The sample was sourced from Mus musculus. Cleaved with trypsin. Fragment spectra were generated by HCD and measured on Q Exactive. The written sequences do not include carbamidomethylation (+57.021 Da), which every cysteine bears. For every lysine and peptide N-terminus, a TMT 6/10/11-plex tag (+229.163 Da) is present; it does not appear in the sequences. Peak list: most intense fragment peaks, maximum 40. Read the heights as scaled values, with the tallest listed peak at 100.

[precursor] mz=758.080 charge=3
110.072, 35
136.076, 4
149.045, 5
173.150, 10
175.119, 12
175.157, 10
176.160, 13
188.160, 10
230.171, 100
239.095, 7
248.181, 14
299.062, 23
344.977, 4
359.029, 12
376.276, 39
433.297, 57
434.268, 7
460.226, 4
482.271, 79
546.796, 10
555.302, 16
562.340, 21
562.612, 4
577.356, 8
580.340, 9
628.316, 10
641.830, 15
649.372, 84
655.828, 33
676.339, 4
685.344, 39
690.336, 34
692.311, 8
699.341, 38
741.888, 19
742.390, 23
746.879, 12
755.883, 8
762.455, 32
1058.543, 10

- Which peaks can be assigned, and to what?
  376.28 y1 +K, 433.30 y2 +G, 562.34 y3 +E, 649.37 y4 +S, 762.46 y5 +I, 482.27 b4²⁺, 546.80 b5²⁺ +E, 655.83 b6²⁺ +W(+31.99), 699.34 b7²⁺ +S, 755.88 b8²⁺ +I, 690.34 b7-H2O²⁺, 746.88 b8-H2O²⁺, 230.17 intact tag

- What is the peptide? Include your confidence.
  TKCDEW(+31.99)SIISEGK, probability 90%

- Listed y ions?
  y1, y2, y3, y4 and y5.

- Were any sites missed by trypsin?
  1 missed: after K2.

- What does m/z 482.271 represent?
  m/z 482.271 is due to b4²⁺, that is, the first 4 residues (TKCD), charge 2+.